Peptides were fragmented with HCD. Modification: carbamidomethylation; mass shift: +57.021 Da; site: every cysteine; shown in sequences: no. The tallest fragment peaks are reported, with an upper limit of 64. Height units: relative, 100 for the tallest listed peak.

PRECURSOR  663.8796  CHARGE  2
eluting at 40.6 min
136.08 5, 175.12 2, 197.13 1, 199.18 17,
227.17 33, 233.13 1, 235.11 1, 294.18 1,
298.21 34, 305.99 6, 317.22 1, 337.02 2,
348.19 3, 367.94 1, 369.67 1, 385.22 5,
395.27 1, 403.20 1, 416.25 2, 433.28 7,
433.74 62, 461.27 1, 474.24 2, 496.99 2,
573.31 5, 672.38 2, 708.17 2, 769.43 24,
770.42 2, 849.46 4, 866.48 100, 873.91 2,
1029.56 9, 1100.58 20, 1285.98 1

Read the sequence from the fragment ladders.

The precursor is at m/z 663.8796, its charge is 2+, and its neutral mass is 1325.745 Da.

From the C-terminus, the y series, with water plus one proton (19.018) as its origin:
y1 175.12: +156.10 = R
y(n) 403.20: +228.08 = maybe M + P, or N + N; order not shown
y(n) 474.24: +71.04 = A
y(n) 573.31: +99.07 = V
y(n) 672.38: +99.07 = V
y(n) 769.43: +97.05 = P
y(n) 866.48: +97.05 = P
y(n) 1029.56: +163.08 = Y
y(n) 1100.58: +71.02 = A
From the last y ion up to MH+: 226.17 = tentatively L/I + L/I

b ladder, read from the N-terminal end, beginning with a proton (1.007):
b2 227.17: +226.16 = tentatively L/I + L/I
b3 298.21: +71.04 = A
b4 461.27: +163.06 = Y

Combined: [226.16 Da]AYPPVVA[228.08 Da]R. These steps give only the mass of each gap.

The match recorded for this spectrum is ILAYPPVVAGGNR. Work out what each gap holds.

226.16 = IL (calculated 226.168)
228.08 = GGN (calculated 228.086)
Total: 1325.746 Da calculated, 1325.745 Da from the precursor.

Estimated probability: 99%
Peak identities: 136.08 Y immonium, 175.12 y1, 197.13 internal PV, 199.18 a2, 227.17 b2, 235.11 internal AY, 294.18 internal PPV, 298.21 b3, 348.19 internal LAY, 385.22 y8 2+, 403.20 y4, 433.28 a4, 433.74 y9 2+, 461.27 b4, 474.24 y5, 573.31 y6, 672.38 y7, 769.43 y8, 849.46 y9-NH3, 866.48 y9, 1029.56 y10, 1100.58 y11